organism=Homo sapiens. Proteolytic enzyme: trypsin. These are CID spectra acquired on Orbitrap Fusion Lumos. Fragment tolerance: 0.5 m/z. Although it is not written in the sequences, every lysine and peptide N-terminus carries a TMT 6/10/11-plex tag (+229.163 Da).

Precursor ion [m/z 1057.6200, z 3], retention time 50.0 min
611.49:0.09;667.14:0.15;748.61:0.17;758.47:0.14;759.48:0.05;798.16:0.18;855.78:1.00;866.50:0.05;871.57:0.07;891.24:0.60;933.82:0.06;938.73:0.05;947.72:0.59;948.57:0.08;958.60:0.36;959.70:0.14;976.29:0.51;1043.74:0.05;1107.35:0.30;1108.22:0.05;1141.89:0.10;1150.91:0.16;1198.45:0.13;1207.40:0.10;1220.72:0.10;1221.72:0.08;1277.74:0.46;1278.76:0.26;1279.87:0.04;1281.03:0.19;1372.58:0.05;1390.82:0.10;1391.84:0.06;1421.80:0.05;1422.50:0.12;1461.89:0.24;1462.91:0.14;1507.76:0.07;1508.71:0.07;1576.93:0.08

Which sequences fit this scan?
VVGRPQPQLQYVDALGYVSLFPLLLR
Estimated probability: 0.99

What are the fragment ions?
y5 611.49 | y6 758.47 | y7 871.57 | y8 958.60 | y10 1220.72 | y11 1277.74 | y12 1390.82 | y13 1461.89 | y14 1576.93 | y24^2+ 1372.58 | y25^2+ 1421.80 | b6 866.50 | b10^2+ 667.14 | b11^2+ 748.61 | b12^2+ 798.16 | b13^2+ 855.78 | b14^2+ 891.24 | b15^2+ 947.72 | b16^2+ 976.29 | b18^2+ 1107.35 | b19^2+ 1150.91 | b20^2+ 1207.40 | b21^2+ 1281.03 | b15-H2O^2+ 938.73 | b19-H2O^2+ 1141.89 | y6 isotope 759.48 | y8 isotope 959.70 | y10 isotope 1221.72 | y11 isotope 1278.76 | y12 isotope 1391.84 | y13 isotope 1462.91